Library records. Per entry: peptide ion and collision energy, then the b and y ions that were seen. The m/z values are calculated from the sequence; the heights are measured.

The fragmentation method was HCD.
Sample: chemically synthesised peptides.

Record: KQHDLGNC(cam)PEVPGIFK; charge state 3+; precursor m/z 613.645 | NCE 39
147.11 213 y_1
204.14 12 y_3^2
255.13 28 b_4^2
257.16 37 b_2
281.17 20 y_5^2
294.18 411 y_2
311.67 11 b_5^2
340.18 60 b_6^2
394.22 86 b_3
395.23 21 y_7^2
397.20 144 b_7^2
407.27 60 y_3
443.76 56 y_8^2
464.29 107 y_4
477.22 66 b_8^2
509.25 156 b_4
525.74 10 b_9^2
561.34 999 y_5
590.26 22 b_10^2
622.33 78 b_5
660.41 159 y_6
679.35 75 b_6
789.45 59 y_7
793.40 128 b_7
886.50 166 y_8
953.43 48 b_8
1179.52 11 b_10

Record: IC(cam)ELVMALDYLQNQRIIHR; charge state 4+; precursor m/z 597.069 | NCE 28
175.12 47 y_1
274.12 39 b_2
403.16 96 b_3
447.59 37 y_10^3
468.78 43 y_7^2
516.25 99 b_4
523.63 47 y_12^3
532.81 283 y_8^2
589.35 328 y_9^2
590.99 47 y_14^3
615.32 199 b_5
670.88 480 y_10^2
728.39 999 y_11^2
746.36 136 b_6
784.94 349 y_12^2
817.39 184 b_7
820.46 296 y_13^2
885.98 55 y_14^2
1045.51 24 b_9

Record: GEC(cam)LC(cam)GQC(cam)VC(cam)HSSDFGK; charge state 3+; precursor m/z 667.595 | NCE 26
147.11 26 y_1
187.07 142 b_2
204.13 52 y_2
347.10 369 b_3
351.20 143 y_3
389.18 12 y_7^2
460.19 55 b_4
466.23 12 y_4
469.20 26 y_8^2
553.26 25 y_5
598.74 106 y_10^2
620.22 32 b_5
640.29 48 y_6
662.77 39 y_11^2
677.24 5 b_6
691.28 500 y_12^2
771.30 999 y_13^2
777.35 44 y_7
805.30 3 b_7
825.79 6 b_14^2
827.84 429 y_14^2
907.86 323 y_15^2
937.38 65 y_8
1196.48 37 y_10
1381.56 20 y_12
1541.59 6 y_13

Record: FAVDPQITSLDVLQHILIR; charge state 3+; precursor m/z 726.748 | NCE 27
175.12 48 y_1
219.11 569 b_2
318.18 104 b_3
401.29 46 y_3
433.21 209 b_4
514.37 37 y_4
651.43 52 y_5
653.90 36 y_11^2
704.42 120 y_12^2
760.96 154 y_13^2
779.49 47 y_6
824.99 46 y_14^2
873.52 999 y_15^2
892.57 45 y_7
931.03 449 y_16^2
980.56 368 y_17^2
1016.08 81 y_18^2
1106.67 51 y_9
1219.75 20 y_10
1306.78 26 y_11
1407.83 67 y_12

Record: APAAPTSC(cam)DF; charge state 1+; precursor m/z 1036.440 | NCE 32
169.10 162 b_2
240.13 369 b_3
311.17 237 b_4
441.14 98 y_3
509.27 73 b_6
528.18 107 y_4
726.28 999 y_6
797.31 214 y_7
871.36 67 b_9
965.40 99 y_9